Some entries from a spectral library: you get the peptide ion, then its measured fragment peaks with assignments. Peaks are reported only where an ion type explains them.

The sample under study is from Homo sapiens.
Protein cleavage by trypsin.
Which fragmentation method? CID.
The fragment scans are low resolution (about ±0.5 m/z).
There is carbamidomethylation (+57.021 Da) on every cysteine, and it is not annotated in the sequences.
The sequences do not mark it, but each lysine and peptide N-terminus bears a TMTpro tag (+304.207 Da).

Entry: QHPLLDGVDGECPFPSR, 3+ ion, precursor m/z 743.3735
390.7 [38%] [b4²⁺]
504.7 [48%] [b6²⁺]
506.2 [71%] [y4]
570.3 [88%] [b2]
603.3 [39%] [y5]
640.4 [51%] [b9²⁺]
763.3 [47%] [y6]
830.4 [36%] [y15²⁺]
949.5 [100%] [y8]
950.5 [53%] [y8+i]
1064.5 [76%] [y9]
1065.4 [37%] [y9+i]
1220.5 [29%] [y11]
1336.6 [30%] [b10]
Chance of being right: 99%

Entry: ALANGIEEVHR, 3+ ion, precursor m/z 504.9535
175.1 [8%] [y1]
312.2 [16%] [y2]
326.2 [12%] [y5-H2O²⁺]
335.1 [7%] [y5²⁺]
366.2 [35%] [b5²⁺]
376.2 [8%] [b1]
391.7 [7%] [y6²⁺]
411.3 [16%] [y3]
420.2 [8%] [y7²⁺]
422.7 [5%] [b6²⁺]
461.3 [6%] [a2]
477.3 [15%] [y8²⁺]
487.4 [35%] [b7²⁺]
489.3 [30%] [b2]
490.3 [13%] [b2+i]
499.1 [95%] [precursor-H2O³⁺]
540.3 [25%] [y4]
541.2 [10%] [y4+i]
560.4 [31%] [b3]
561.3 [9%] [b3+i]
669.3 [100%] [y5]
669.8 [15%] [b10²⁺]
674.4 [10%] [b4]
731.4 [57%] [b5]
732.4 [31%] [b5+i]
782.4 [6%] [y6]
839.4 [9%] [y7]
844.5 [11%] [b6]
845.4 [7%] [b6+i]
Chance of being right: 99%